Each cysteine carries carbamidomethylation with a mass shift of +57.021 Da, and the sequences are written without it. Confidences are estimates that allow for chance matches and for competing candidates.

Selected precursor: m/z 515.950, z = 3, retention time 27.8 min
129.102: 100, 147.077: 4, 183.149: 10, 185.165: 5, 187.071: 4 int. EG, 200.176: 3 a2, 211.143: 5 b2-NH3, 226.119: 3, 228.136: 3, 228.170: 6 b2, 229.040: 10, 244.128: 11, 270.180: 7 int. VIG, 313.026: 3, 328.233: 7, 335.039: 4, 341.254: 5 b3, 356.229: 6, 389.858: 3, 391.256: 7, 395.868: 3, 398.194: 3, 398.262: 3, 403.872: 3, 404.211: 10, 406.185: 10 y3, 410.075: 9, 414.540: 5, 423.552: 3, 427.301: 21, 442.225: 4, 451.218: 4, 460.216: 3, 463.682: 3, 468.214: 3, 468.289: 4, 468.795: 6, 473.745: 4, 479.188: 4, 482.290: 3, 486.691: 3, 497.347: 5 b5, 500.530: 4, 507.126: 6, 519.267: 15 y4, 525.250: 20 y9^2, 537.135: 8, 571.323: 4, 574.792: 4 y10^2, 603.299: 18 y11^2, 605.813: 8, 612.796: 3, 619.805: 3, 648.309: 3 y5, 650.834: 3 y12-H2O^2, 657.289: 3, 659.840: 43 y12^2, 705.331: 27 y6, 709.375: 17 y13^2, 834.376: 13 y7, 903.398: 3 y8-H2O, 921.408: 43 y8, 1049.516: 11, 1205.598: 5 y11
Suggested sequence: KVIGVKSEGEIARC (prob. 99%)
Modified residues: only the fixed ones; Calculated monoisotopic mass: 1544.8345 Da; Backbone bonds with an ion: 11 of 13; Measured neutral mass: 1544.828 Da

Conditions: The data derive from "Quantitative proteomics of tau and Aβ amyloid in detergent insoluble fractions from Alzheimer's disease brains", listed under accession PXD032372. The sample under study is from Homo sapiens. Sample details: material: frontal cortex; clinical group: Alzheimer's disease. Protease: Lys-N. Mass spectrometer: Orbitrap Eclipse. Fragmentation method: HCD.